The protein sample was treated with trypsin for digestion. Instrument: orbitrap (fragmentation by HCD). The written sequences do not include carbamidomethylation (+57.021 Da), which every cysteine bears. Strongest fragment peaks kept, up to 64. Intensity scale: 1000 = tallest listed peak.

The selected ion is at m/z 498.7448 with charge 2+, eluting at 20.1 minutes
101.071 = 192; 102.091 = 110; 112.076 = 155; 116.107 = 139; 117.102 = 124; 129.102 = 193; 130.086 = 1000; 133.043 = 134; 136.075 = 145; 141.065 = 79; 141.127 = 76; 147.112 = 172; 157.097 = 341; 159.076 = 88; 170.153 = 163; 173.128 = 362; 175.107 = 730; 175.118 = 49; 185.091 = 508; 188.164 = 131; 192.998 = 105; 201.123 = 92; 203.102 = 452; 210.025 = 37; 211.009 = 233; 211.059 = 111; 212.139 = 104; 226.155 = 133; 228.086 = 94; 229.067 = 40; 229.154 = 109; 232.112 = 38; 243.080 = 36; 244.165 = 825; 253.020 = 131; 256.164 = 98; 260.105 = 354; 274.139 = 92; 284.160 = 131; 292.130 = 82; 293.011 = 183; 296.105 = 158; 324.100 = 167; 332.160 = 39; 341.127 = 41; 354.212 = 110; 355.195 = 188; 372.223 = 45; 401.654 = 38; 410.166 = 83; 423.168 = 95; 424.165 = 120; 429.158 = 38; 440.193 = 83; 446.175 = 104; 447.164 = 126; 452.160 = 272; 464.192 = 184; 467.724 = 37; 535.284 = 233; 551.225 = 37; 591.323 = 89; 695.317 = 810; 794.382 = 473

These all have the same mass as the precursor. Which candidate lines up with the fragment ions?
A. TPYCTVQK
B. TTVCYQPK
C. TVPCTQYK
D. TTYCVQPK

Option B.

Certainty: 99%
Labelled peaks: 101.071 immonium Q, 129.102 y1-H2O, 130.086 y1-NH3, 133.043 immonium C(cam), 136.075 immonium Y, 147.112 y1, 173.128 internal-TV-CO, 175.107 a2, 185.091 b2-H2O, 201.123 internal-TV, 203.102 b2, 226.155 y2-H2O, 232.112 internal-VC-CO, 244.165 y2, 260.105 internal-VC, 284.160 b3-H2O, 292.130 internal-YQ, 296.105 internal-CY-CO, 324.100 internal-CY, 354.212 y3-H2O, 355.195 y3-NH3, 372.223 y3, 423.168 internal-VCY, 452.160 internal-CYQ, 535.284 y4, 551.225 internal-VCYQ, 695.317 y5, 794.382 y6